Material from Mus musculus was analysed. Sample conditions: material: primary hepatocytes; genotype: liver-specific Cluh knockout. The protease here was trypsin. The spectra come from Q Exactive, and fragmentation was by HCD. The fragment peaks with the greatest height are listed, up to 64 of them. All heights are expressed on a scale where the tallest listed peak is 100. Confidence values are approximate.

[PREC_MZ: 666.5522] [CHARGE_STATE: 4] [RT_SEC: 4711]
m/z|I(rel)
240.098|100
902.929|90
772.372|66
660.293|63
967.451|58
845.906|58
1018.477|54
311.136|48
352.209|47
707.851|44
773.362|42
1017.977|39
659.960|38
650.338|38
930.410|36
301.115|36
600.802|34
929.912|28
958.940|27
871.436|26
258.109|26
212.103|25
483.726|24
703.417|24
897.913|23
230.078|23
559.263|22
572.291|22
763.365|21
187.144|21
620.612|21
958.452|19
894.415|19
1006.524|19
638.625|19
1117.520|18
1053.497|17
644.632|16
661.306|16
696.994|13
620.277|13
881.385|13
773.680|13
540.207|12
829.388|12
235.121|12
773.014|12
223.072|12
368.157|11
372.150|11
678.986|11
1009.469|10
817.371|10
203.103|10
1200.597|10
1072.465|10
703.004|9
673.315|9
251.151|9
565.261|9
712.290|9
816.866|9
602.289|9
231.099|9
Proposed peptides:
#1 EQAGGDATENFEDVGHSTDARELSK (0.99)
Mods: none
Monoisotopic mass: 2662.1743 Da
Matched intensity: 62%
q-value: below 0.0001
Protein: Cytochrome b5 (Cyb5a, P56395)
Organism: Mus musculus
Precursor neutral mass: 2662.180 Da
Assigned peaks: 203.10 = int TE-28, 230.08 = int GGD, 231.10 = int TE, 240.10 = b2-18, 258.11 = b2, 301.12 = int AGGD, 311.14 = b3-18, 352.21 = y6^2, 368.16 = b4-18, 540.21 = b6-18, 572.29 = y10^2, 600.80 = y11^2, 602.29 = y16^3, 650.34 = y12^2, 678.99 = y18^3, 703.42 = y6, 707.85 = y13^2, 712.29 = b8-18, 763.37 = y14-18^2, 772.37 = y14^2, 845.91 = y15^2, 894.42 = y16-17^2, 902.93 = y16^2, 958.45 = y17-18^2, 958.94 = y17-17^2, 967.45 = y17^2, 1006.52 = y9, 1009.47 = y18-17^2, 1017.98 = y18^2, 1018.48 = y18^2 iso1, 1053.50 = y19^2, 1200.60 = y11